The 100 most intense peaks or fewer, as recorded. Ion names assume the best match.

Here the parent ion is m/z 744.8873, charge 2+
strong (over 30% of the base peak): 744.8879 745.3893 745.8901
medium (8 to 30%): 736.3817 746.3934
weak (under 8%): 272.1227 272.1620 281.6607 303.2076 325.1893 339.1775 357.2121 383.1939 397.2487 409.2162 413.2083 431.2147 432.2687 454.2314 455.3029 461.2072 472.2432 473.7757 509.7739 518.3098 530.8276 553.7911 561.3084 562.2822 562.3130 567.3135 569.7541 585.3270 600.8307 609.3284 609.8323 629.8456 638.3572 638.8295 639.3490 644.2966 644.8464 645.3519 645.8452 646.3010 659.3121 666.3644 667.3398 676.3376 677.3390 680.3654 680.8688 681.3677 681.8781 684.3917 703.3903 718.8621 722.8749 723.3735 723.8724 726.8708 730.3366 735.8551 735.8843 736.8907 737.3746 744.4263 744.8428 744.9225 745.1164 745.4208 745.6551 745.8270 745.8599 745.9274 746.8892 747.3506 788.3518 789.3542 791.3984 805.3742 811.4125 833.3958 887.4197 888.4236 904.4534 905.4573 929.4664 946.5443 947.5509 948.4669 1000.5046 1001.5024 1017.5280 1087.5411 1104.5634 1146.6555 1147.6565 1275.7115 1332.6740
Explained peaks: y3 +TRR (432.27); y4 +E (561.31); y5 +D (676.34); y6 +E (805.37); y7 +V (904.45); y8 +L (1017.53); y9 +S (1104.56); y10²⁺ +L (609.33); y11²⁺ +A (644.85); y12²⁺ +A (680.37); b3 +EAA (272.12); b5 +LS (472.24); b6 +L (585.33); b7 +V (684.39); y5-NH3 (659.31); y6-NH3 (788.35); y7-NH3 (887.42); y8-NH3 (1000.50); y9-NH3 (1087.54); b5-H2O (454.23); b6-H2O (567.31); precursor-H2O²⁺ (735.88); precursor-NH3²⁺ (736.38); precursor²⁺ (744.89); int(ALS) (272.16); y4+i (562.31); y10²⁺+i (609.83); y11²⁺+i (645.35); y5+i (677.34); precursor²⁺+i (745.39); y7-NH3+i (888.42); y7+i (905.46); y8-NH3+i (1001.50)
Peptide call: EAALSLVEDETRR
Conf.: 0.99
Formula: C61H105N19O24
Monoisotopic mass: 1487.7580 Da
Cleavages seen: 10 of 12
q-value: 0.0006
Order taken from the database: T11-R13

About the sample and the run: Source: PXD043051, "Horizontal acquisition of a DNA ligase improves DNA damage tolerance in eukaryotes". The sample was taken from Adineta vaga. Sample details: material: whole animal soluble protein extract. Enzyme used for proteolysis: trypsin. Measured on timsTOF Pro.